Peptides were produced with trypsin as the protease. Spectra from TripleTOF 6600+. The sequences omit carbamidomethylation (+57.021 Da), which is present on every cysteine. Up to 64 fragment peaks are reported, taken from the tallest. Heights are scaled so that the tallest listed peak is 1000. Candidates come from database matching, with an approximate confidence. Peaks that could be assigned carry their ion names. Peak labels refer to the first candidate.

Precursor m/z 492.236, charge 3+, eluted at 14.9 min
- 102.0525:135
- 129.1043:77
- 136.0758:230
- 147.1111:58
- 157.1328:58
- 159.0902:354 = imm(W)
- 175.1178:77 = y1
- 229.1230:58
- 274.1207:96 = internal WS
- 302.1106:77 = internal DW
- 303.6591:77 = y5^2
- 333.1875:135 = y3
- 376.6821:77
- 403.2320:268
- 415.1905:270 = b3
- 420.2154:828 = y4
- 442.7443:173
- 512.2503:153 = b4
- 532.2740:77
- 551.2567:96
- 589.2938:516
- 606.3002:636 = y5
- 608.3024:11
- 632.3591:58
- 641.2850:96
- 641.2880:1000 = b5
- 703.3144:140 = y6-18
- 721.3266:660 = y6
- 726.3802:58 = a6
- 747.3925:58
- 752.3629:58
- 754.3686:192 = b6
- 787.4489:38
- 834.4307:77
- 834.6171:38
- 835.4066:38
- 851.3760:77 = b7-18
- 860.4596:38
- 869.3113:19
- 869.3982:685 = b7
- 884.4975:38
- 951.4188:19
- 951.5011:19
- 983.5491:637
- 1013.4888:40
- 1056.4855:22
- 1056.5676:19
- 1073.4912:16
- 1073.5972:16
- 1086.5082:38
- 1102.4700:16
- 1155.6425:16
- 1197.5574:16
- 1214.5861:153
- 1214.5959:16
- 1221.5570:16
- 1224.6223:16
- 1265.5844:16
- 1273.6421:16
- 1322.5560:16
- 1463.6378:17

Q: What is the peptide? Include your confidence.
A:
* REEPEIDWSSAR | 99%

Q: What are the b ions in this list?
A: b3, b4, b5, b6 and b7.

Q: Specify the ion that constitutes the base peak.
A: The ion b5 accounts for m/z 641.2880: the first 5 residues (REEPE), charge 1+.